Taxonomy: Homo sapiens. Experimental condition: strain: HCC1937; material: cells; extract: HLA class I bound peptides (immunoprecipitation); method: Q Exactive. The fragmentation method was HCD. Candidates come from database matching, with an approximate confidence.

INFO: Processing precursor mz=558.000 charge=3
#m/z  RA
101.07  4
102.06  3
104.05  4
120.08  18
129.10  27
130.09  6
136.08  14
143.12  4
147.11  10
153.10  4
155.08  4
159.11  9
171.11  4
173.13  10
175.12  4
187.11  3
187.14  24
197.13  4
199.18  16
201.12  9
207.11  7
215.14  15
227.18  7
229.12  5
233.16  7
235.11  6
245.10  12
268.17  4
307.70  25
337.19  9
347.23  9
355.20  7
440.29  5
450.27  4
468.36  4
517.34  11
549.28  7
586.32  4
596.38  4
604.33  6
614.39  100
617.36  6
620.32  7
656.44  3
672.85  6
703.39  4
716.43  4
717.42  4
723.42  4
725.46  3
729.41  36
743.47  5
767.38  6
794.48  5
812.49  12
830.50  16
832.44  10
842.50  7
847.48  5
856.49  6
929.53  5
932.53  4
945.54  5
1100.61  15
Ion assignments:
y1-H2O	129.10
y1-NH3	130.09
int GL-CO	143.12
y1	147.11
int PG	155.08
int GL	171.11
int SI-CO	173.13
int LT-CO	187.14
int LT-H2O	197.13
a2	199.18
int SI	201.12
int LT	215.14
b2	227.18
int ID	229.12
int PGL	268.17
y6++	307.70
y3	347.23
int PGLS	355.20
b4	468.36
y5	517.34
y6-H2O	596.38
y6	614.39
b6	656.44
y14++	723.42
b7-H2O	725.46
y7	729.41
b7	743.47
b8-H2O	812.49
b8	830.50
y8	842.50
y9	929.53
Match: LLKLTSSSIDPGLSIK, 99%
Modifications: none
Theoretical neutral mass: 1670.9818 Da
Cleavages seen: 10 of 15
Organism: Homo sapiens
Observed mass: 1670.978 Da